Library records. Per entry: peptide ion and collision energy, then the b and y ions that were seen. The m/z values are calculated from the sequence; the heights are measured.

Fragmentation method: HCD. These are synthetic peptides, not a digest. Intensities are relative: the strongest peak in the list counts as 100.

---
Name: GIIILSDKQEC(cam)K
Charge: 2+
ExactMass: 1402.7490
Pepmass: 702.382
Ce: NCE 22
mass: [147.11,171.11,284.20,307.14,397.28,504.24,510.36,560.79,564.24,617.33,673.87,692.34,807.37,894.40,1007.48,1097.62,1120.57,1257.65]
relInt: [40,11,100,43,73,11,35,85,30,86,57,51,28,100,95,33,49,11]
label: ["y1","b2","b3","y2","b4","y8^2","b5","y9^2","y4","y10^2","y11^2","y5","y6","y7","y8","b10","y9","b11"]

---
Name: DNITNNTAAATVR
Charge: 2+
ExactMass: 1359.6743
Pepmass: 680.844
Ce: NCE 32
mass: [175.12,230.08,274.19,343.16,375.24,444.21,446.27,517.31,588.35,689.39,803.44,917.48,1018.53,1131.61]
relInt: [14,100,5,14,11,9,12,22,29,25,28,45,76,4]
label: ["y1","b2","y2","b3","y3","b4","y4","y5","y6","y7","y8","y9","y10","y11"]

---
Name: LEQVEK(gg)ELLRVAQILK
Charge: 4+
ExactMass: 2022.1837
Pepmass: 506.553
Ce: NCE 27
mass: [147.11,243.13,260.20,371.19,373.28,414.28,421.22,470.26,470.82,475.64,485.75,501.34,508.29,518.65,527.36,551.67,572.38,591.88,594.36,599.30,626.37,637.37,671.45,712.95,761.93,777.47,825.96,827.01,882.50,970.48]
relInt: [15,55,8,31,3,5,3,14,35,24,3,2,1,18,54,36,3,100,43,6,10,78,2,36,3,38,11,26,3,2]
label: ["y1","b2","y2","b3","y3","y7^2","b6^2","b4","y8^2","y11^3","b7^2","y4","b12^3","y12^3","y9^2","y13^3","y5","y10^2","y14^3","b5","b15^3","y15^3","y6","y11^2","b12^2","y12^2","b13^2","y13^2","b14^2","b7"]

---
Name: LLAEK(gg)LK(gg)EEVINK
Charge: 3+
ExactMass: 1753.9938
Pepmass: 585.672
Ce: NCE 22
mass: [227.18,261.16,298.21,374.24,473.31,487.27,512.81,543.81,602.35,641.85,664.88,669.39,691.39,729.40,731.39,747.93,764.92,782.48,804.95,821.46,973.53]
relInt: [21,2,2,2,1,5,6,3,3,1,5,2,2,10,8,1,100,3,1,16,1]
label: ["b2","y2","b3","y3","y4","y7^2","b7^2","y8^2","y5","b9^2","y9^2","b5","b10^2","y10^2","y6","b11^2","y11^2","b6","b12^2","y12^2","y7"]

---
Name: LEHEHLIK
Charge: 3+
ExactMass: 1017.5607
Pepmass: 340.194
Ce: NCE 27
mass: [147.11,260.20,323.65,380.19,388.72,453.25,510.34,639.38,646.29,759.38]
relInt: [100,39,18,42,40,20,17,36,47,19]
label: ["y1","y2","b5^2","b3","y6^2","y7^2","y4","y5","b5","b6"]

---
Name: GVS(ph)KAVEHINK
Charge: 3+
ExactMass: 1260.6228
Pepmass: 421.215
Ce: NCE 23
mass: [147.11,157.10,256.15,261.16,320.67,324.10,370.21,374.24,405.73,444.70,469.77,511.30,553.27,558.27,622.30,640.34,751.34,810.45]
relInt: [50,22,100,32,30,26,24,55,36,29,41,70,92,33,15,34,17,17]
label: ["y1","b2","y4^2","y2","y5^2","b3","y6^2","y3","y7^2","b8^2","y8^2","y4","y9^2","b10^2","b6","y5","b7","y7"]